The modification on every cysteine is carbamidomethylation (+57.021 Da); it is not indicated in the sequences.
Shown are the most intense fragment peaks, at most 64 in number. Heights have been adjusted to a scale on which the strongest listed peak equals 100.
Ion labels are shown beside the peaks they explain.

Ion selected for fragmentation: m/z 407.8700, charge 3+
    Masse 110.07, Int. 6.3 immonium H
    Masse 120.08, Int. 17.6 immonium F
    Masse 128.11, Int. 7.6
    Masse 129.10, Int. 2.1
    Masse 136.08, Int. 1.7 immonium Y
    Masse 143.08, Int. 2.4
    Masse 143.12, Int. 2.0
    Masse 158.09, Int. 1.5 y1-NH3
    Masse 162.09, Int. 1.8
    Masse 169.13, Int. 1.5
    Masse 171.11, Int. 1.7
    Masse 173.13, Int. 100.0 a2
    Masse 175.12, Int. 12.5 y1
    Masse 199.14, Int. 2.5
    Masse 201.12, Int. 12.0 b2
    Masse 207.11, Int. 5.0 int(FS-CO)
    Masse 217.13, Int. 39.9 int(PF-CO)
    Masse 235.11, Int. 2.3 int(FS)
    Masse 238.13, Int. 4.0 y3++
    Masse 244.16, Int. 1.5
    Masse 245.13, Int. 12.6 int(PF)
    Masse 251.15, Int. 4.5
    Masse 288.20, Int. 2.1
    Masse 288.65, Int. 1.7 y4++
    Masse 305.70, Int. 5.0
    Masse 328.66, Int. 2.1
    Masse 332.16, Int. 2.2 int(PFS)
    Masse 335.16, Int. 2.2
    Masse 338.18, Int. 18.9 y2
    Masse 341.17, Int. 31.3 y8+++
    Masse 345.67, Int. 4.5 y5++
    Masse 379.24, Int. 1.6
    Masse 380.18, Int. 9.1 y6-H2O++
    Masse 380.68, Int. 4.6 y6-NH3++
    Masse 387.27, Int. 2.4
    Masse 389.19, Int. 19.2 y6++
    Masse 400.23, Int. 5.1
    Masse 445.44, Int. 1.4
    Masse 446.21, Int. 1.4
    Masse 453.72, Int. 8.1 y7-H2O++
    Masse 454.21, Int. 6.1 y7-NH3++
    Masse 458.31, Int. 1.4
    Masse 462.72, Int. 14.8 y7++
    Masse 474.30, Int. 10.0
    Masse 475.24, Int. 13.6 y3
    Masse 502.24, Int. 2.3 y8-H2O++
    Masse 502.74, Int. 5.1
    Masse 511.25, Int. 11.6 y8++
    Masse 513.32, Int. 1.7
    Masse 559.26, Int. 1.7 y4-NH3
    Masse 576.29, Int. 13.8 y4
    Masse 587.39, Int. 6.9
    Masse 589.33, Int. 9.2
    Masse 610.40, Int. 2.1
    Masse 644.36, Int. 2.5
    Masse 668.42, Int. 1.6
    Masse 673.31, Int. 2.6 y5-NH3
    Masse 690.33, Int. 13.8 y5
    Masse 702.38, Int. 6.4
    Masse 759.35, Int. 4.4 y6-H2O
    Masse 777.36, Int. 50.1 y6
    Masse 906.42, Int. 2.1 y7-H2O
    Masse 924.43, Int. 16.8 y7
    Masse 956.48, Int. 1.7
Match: SIPFSNTHYR [90%]
Modified residues: none; Elemental formula: C55H80N16O16; Bond coverage: 8 of 9; Taxon: Homo sapiens

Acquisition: Sample organism: Homo sapiens. Digestion enzyme: trypsin. Precursor fragmentation: HCD.